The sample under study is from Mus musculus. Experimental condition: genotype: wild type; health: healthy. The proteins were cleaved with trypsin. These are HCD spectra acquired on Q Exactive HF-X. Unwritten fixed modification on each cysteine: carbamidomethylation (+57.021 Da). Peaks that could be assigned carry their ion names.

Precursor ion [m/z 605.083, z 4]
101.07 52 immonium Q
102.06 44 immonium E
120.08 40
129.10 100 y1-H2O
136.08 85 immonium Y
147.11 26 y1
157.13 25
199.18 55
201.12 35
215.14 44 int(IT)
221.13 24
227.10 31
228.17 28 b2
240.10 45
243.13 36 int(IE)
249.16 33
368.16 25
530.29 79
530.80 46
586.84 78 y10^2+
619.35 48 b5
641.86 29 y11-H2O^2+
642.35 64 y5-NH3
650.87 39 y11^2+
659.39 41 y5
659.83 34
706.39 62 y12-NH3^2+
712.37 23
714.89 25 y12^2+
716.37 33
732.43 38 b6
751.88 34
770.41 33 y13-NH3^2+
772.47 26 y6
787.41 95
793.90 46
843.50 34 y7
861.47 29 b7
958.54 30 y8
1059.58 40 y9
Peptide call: VKLYDIEQQQITDALENIRK (firm)
PTMs: none | Explained intensity: 59% | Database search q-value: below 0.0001 | Taxon: Mus musculus | Precursor neutral mass: 2416.303 Da